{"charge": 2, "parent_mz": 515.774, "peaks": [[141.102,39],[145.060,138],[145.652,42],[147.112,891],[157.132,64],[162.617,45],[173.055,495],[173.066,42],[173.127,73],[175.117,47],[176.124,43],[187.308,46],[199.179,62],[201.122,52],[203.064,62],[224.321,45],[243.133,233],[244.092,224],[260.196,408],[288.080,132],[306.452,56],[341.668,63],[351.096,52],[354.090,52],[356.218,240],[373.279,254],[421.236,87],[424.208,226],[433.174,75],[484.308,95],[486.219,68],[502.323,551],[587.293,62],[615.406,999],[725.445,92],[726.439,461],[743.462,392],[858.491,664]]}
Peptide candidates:
#1 GDDQLELIK (confidence 99%)
Elemental formula: C44H75N11O17 | Matched intensity: 84% | Bond coverage: 7 of 8 | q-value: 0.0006 | Neutral mass: 1029.533 Da | Residues the ladder does not order: G1-D2
Peaks accounted for: 147.112 -> y1+ | 260.196 -> y2+ | 373.279 -> y3+ | 502.323 -> y4+ | 615.406 -> y5+ | 743.462 -> y6+ | 858.491 -> y7+ | 173.055 -> b2+ | 288.080 -> b3+ | 484.308 -> y4-H2O+ | 725.445 -> y6-H2O+ | 726.439 -> y6-NH3+ | 421.236 -> y7-NH3++ | 145.060 -> a2+ | 243.133 -> internal LE | 244.092 -> internal DQ | 356.218 -> internal LEL | 486.219 -> internal DQLE

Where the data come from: Species of origin: Homo sapiens. HCT116 cells, doxorubicin 1 µM and biotin 50 µM for 24 h, RIPA lysis, streptavidin bead enrichment of biotinylated proteins, on-bead trypsin digestion, label-free LC-MS/MS on Q Exactive (HCD). Protease used: trypsin. Spectra from Q Exactive. Fragment peaks have been charge-reduced to 1+ wherever their charge could be determined.